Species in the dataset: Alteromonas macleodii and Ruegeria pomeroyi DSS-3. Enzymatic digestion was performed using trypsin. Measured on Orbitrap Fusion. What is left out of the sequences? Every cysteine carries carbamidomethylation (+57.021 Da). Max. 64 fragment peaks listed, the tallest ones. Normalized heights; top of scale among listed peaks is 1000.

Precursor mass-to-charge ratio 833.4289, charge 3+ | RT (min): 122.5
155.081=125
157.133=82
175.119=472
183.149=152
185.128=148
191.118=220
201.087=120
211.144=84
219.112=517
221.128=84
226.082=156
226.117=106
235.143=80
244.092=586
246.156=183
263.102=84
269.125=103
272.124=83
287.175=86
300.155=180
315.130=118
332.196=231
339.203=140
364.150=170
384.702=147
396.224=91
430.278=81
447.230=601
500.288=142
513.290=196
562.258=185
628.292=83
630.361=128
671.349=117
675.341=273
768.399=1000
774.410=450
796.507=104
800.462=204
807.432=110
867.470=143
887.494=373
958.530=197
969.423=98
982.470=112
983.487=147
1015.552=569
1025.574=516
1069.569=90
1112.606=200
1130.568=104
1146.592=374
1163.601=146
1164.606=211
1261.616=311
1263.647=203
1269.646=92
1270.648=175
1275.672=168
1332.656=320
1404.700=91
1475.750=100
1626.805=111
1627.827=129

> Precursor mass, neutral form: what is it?
That works out to 2497.265 Da: (m/z − 1.00728) × 3.

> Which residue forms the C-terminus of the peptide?
Arginine (R)

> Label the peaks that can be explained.
* 175.119 = y1 +R
* 246.156 = y2 +A
* 430.278 = y4 +AI
* 630.361 = y6 +AE
* 800.462 = y8 +GL
* 1025.574 = y10 +PQ
* 513.290 = y10++
* 1112.606 = y11 +S
* 1275.672 = y12 +Y
* 1404.700 = y13 +E
* 1475.750 = y14 +A
* 244.092 = b2 +DQ
* 315.130 = b3 +A
* 628.292 = b6 +EAL
* 226.082 = b2-H2O
* 272.124 = internal AEA
* 339.203 = internal PLQ
* 364.150 = internal AEY
* 396.224 = internal GPLQ

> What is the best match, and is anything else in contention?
{"DQAEALGPLQAEYSPQGLAEAIAR": "good, 90%"}

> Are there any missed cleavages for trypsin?
No, none.

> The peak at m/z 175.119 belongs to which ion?
It is y1 at m/z 175.119: the last residue (R), charge 1+.

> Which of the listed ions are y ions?
y1, y2, y4, y6, y8, y10, y11, y12, y13 and y14.

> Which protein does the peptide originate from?
Protease, putative (SPO0381, Q5LXH1, Ruegeria pomeroyi), residues 137 to 160.